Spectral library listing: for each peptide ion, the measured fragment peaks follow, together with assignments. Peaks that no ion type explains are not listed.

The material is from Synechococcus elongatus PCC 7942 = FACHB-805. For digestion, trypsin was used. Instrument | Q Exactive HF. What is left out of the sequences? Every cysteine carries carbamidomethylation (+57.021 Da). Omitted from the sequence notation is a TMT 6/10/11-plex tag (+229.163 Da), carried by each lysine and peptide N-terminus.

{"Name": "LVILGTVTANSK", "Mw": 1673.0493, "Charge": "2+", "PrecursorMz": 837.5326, "data": [[158.093, 4.7, "AN-CO internal"], [186.087, 3.2, "AN internal"], [213.160, 2.5, "VI internal"], [230.170, 100.0, "cleaved tag"], [315.260, 22.7, "a1"], [343.254, 55.0, "b1"], [376.276, 18.3, "y1"], [414.328, 8.8, "a2"], [442.323, 56.6, "b2"], [463.308, 12.2, "y2"], [527.412, 5.3, "a3"], [555.407, 35.1, "b3"], [577.351, 10.3, "y3"], [648.388, 9.4, "y4"], [668.491, 12.7, "b4"], [725.512, 7.7, "b5"], [749.436, 12.9, "y5"], [808.550, 3.0, "b6-H2O"], [826.560, 6.2, "b6"], [848.505, 5.1, "y6"], [907.617, 2.7, "b7-H2O"], [925.629, 3.0, "b7"], [949.553, 4.3, "y7"], [1006.573, 14.8, "y8"], [1119.658, 10.0, "y9"], [1232.743, 6.5, "y10"], [1331.809, 3.1, "y11"], [1332.810, 3.8, "y11+i"]]}
Reliability: very strong

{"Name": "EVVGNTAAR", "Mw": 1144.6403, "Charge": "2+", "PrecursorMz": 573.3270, "data": [[112.087, 16.8, "immonium R-NH3"], [157.108, 5.8, "y1-H2O"], [158.092, 32.7, "y1-NH3"], [175.119, 100.0, "y1"], [229.130, 17.3, "y2-NH3"], [230.170, 76.3, "cleaved tag"], [331.218, 12.0, "a1"], [359.212, 31.3, "b1"], [430.286, 6.6, "a2"], [458.281, 24.0, "b2"], [557.350, 23.0, "b3"], [589.304, 13.9, "y6"], [614.371, 11.1, "b4"], [688.373, 11.9, "y7"], [728.413, 16.0, "b5"], [787.443, 18.4, "y8"], [811.451, 5.7, "b6-H2O"], [829.464, 11.6, "b6"], [900.500, 10.1, "b7"]]}
Reliability: very strong

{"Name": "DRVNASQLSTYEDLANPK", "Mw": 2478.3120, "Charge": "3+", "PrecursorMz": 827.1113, "data": [[136.076, 30.0, "immonium Y"], [158.093, 5.6, "NA-CO internal"], [186.088, 14.2, "NA internal"], [230.170, 70.6, "cleaved tag"], [237.124, 5.6, "TY-CO internal"], [237.168, 6.8, "y2^2"], [242.150, 47.9, "b2-H2O^2"], [265.118, 5.4, "TY internal"], [345.197, 5.9, "b1"], [376.276, 62.1, "y1"], [408.140, 6.9, "YED internal"], [473.329, 100.0, "y2"], [500.773, 23.9, "b7^2"], [557.315, 13.8, "b8^2"], [587.371, 21.0, "y3"], [591.825, 10.5, "b9-H2O^2"], [600.831, 16.0, "b9^2"], [642.349, 17.6, "b10-H2O^2"], [651.355, 11.8, "b10^2"], [658.409, 21.6, "y4"], [732.885, 4.6, "b11^2"], [771.493, 8.7, "y5"], [797.408, 7.5, "b12^2"], [845.916, 4.3, "b13-H2O^2"], [854.921, 54.9, "b13^2"], [886.522, 6.9, "y6"], [1000.538, 8.4, "b7"], [1085.627, 6.0, "a8"], [1113.623, 4.5, "b8"], [1708.835, 4.5, "b13"]]}
Reliability: very strong

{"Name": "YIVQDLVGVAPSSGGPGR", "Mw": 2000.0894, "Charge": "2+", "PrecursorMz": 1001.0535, "data": [[112.087, 8.7, "immonium R-NH3"], [136.076, 39.1, "immonium Y"], [158.093, 15.7, "y1-NH3"], [175.119, 84.3, "y1"], [230.171, 100.0, "cleaved tag"], [312.167, 9.8, "y3-NH3"], [365.239, 23.7, "a1"], [393.234, 61.4, "b1"], [478.323, 11.1, "a2"], [506.318, 40.6, "b2"], [605.387, 19.8, "b3"], [697.326, 6.8, "y8-NH3"], [714.353, 13.8, "y8"], [785.390, 10.7, "y9"], [848.473, 43.8, "b5"], [941.483, 19.5, "y11"], [961.557, 13.7, "b6"], [1040.550, 9.7, "y12"], [1060.626, 6.9, "b7"], [1117.648, 7.5, "b8"], [1153.634, 23.6, "y13"], [1268.659, 7.3, "y14"], [1396.720, 8.6, "y15"], [1495.787, 9.4, "y16"], [1496.791, 12.1, "y16+i"]]}
Reliability: very strong

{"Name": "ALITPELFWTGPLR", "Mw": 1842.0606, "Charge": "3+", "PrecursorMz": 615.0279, "data": [[112.087, 6.7, "immonium R-NH3"], [120.081, 100.0, "immonium F"], [155.082, 14.5, "GP internal"], [158.092, 11.6, "y1-NH3"], [159.092, 80.7, "immonium W"], [171.113, 5.0, "TP-CO internal"], [175.119, 63.0, "y1"], [183.149, 15.0, "PL-CO internal"], [199.108, 30.6, "TP internal"], [211.144, 10.5, "PL internal"], [227.103, 55.4, "PE internal"], [230.170, 50.2, "cleaved tag"], [256.129, 7.5, "TGP internal"], [268.166, 6.7, "GPL internal"], [271.176, 5.7, "y2-NH3"], [273.212, 9.3, "a1"], [301.207, 39.5, "b1"], [306.160, 6.3, "FW-CO internal"], [334.155, 5.3, "FW internal"], [340.187, 11.7, "PEL internal"], [368.229, 16.9, "y3-NH3"], [385.256, 11.5, "y3"], [386.296, 12.3, "a2"], [414.291, 86.9, "b2"], [425.250, 17.5, "y4-NH3"], [442.277, 56.2, "y4"], [499.381, 9.9, "a3"], [526.297, 6.2, "y5-NH3"], [527.376, 81.7, "b3"], [543.325, 70.9, "y5"], [600.427, 6.6, "a4"], [610.413, 31.7, "b4-H2O"], [628.423, 91.5, "b4"], [711.393, 4.9, "y6-H2O"], [729.404, 56.6, "y6"], [826.524, 13.9, "a6"], [854.519, 66.7, "b6"], [876.473, 35.0, "y7"], [967.602, 17.1, "b7"], [989.557, 13.8, "y8"], [1114.672, 5.2, "b8"], [1118.600, 4.8, "y9"], [1215.653, 4.9, "y10"]]}
Reliability: very strong

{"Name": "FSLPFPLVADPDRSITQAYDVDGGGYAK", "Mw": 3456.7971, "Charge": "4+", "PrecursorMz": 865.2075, "data": [[120.081, 18.3, "immonium F"], [136.076, 100.0, "immonium Y"], [183.149, 21.7, "LP-CO internal"], [211.144, 26.4, "LP internal"], [230.114, 10.7, "TQ internal"], [230.170, 76.5, "cleaved tag"], [251.103, 7.5, "YD-CO internal"], [279.098, 13.9, "YD internal"], [310.213, 10.1, "PLV internal"], [376.276, 93.1, "y1"], [377.239, 15.5, "b1"], [447.313, 97.8, "y2"], [464.271, 26.6, "b2"], [496.276, 9.0, "PLVAD internal"], [549.361, 12.7, "a3"], [559.345, 9.5, "b3-H2O"], [577.355, 65.5, "b3"], [610.377, 24.6, "y3"], [667.398, 28.5, "y4"], [674.408, 7.4, "b4"], [724.419, 20.5, "y5"], [781.441, 43.4, "y6"], [793.482, 14.8, "a5"], [821.476, 87.1, "b5"], [896.468, 38.5, "y7"], [984.543, 7.4, "b16-H2O^2"], [993.550, 10.3, "b16^2"], [1031.613, 17.9, "b7"], [1057.579, 13.8, "b17^2"], [1093.098, 10.9, "b18^2"], [1110.561, 7.8, "y9"], [1232.143, 12.4, "b20^2"], [1316.747, 22.7, "b10"]]}
Reliability: very strong